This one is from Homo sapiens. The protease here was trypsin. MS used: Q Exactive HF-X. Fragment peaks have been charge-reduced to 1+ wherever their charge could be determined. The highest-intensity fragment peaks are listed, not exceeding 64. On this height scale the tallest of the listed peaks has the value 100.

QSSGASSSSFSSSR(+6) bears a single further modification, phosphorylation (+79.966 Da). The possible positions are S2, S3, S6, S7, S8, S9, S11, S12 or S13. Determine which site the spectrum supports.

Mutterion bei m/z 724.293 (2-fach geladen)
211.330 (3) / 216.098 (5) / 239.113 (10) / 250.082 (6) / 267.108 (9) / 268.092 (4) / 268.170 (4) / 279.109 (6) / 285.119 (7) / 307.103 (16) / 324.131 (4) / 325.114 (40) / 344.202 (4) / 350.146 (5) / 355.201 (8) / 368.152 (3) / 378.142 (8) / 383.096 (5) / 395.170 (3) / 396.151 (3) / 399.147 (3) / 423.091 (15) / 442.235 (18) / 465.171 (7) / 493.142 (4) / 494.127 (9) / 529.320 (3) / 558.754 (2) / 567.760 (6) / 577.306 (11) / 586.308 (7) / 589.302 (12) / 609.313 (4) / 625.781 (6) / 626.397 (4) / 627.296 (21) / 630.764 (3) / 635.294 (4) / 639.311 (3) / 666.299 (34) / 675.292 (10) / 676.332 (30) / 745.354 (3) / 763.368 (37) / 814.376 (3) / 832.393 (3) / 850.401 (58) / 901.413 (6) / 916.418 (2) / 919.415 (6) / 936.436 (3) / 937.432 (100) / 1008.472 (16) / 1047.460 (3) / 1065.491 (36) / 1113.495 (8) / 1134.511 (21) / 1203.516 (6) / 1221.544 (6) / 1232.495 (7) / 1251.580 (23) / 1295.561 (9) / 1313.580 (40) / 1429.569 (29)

Ion evidence (b2+ at 216.098 and y12+ at 1232.495) fits S3, not S2. Ion evidence (y9+ at 937.432, y10+ at 1008.472 and y11+ at 1065.491) fits S3, not S6. Take y8+ at 850.401, y9+ at 937.432 and y11+ at 1065.491: this evidence fits S3 and not S7. The site is S3: QSS(ph)GASSSSFSSSR(+6).

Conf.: 99%
Ion assignments:
| m/z | ion |
|---|---|
| 937.432 | y9+ |
| 850.401 | y8+ |
| 763.368 | y7+ |
| 1065.491 | y11+ |
| 676.332 | y6+ |
| 1134.511 | y12-H3PO4+ |
| 442.235 | y4+ |
| 1008.472 | y10+ |
| 423.091 | b4-NH3+ |
| 589.302 | y5+ |
| 494.127 | b5-NH3+ |
| 355.201 | y3+ |
| 285.119 | b3-H3PO4+ |
| 1232.495 | y12+ |
| 919.415 | y9-H2O+ |
| 567.760 | y12-H3PO4++ |
| 1221.544 | y13-H3PO4+ |
| 216.098 | b2+ |
| 383.096 | b3+ |
| 268.170 | y2+ |
| 493.142 | b5-H2O+ |
| 832.393 | y8-H2O+ |
| 745.354 | y7-H2O+ |